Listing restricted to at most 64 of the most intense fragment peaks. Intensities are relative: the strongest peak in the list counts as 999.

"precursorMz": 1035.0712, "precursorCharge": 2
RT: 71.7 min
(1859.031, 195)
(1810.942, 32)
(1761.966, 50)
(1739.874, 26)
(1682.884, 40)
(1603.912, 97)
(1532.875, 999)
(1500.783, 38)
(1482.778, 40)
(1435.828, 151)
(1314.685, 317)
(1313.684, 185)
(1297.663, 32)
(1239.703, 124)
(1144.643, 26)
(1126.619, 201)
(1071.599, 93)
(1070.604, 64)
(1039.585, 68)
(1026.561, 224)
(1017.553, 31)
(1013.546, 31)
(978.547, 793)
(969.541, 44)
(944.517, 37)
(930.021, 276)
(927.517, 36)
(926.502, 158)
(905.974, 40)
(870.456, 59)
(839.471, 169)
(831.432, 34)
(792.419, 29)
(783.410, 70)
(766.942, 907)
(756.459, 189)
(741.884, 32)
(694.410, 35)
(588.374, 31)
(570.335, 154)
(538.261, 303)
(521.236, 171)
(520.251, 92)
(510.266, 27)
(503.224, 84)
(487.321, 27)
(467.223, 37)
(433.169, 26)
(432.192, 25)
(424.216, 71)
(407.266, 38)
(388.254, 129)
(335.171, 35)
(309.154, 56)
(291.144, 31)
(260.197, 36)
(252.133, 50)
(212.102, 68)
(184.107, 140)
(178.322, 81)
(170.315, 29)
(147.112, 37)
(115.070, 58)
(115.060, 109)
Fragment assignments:
ion	m/z
y1	147.112
y2	260.197
y4	388.254
y5	487.321
y6	588.374
y8	756.459
b9	1070.604
b11	1313.684
b14-NH3²⁺	783.410
precursor-NH3²⁺	1026.561
Proposed peptides:
  RFPLTVQLDQDPATVGALK, probable, 90%
Formula: C93H153N25O28 | Monoisotopic mass: 2068.1317 Da | Mass error: -1.9 ppm | Share of listed intensity explained: 13% | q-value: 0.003 | Order not fixed by the main ion series: R1-D9, Q10-D11, P12-A13, G16-A17

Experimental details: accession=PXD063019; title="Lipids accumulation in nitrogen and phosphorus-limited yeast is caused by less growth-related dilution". Species listed for the study: Yarrowia lipolytica and Rhodotorula toruloides. The sample: strain: IFO0880; material: cells; method: label-free data-dependent acquisition, Orbitrap Fusion Lumos. The protease here was trypsin. Method used for fragmentation: HCD.